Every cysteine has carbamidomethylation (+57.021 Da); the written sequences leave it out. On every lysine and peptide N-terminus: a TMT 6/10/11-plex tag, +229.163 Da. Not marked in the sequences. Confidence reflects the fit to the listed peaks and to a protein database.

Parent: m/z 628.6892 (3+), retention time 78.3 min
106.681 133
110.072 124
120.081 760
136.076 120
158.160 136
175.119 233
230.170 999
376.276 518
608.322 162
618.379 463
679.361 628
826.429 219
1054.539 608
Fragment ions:
120.081	immonium F
136.076	immonium Y
230.170	intact tag
376.276	y1
608.322	b3
618.379	y3
679.361	b4
826.429	b5
1054.539	b7
Peptide candidates: {"YQSAFLDIVNQK": 0.99}
PTMs: only the fixed ones | Formula: C81[13C]8H140N18[15N]2O24 | Calculated monoisotopic mass: 1883.0558 Da | Precursor error: -5.3 ppm | Explained intensity: 88% | Protein: Tudor and KH domain-containing protein isoform X1 (tdrkh, A0AC58GVF4) | Protein positions: 98-109 | Species: Danio rerio | Order taken from the database: Y1-S3, L6-D7, I8-V9, N10-Q11

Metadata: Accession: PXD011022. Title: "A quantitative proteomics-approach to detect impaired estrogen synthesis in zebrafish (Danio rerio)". Derived from Danio rerio. Conditions of this sample: material: testis; time: 21 days exposure. Enzyme: trypsin. Instrument: Q Exactive.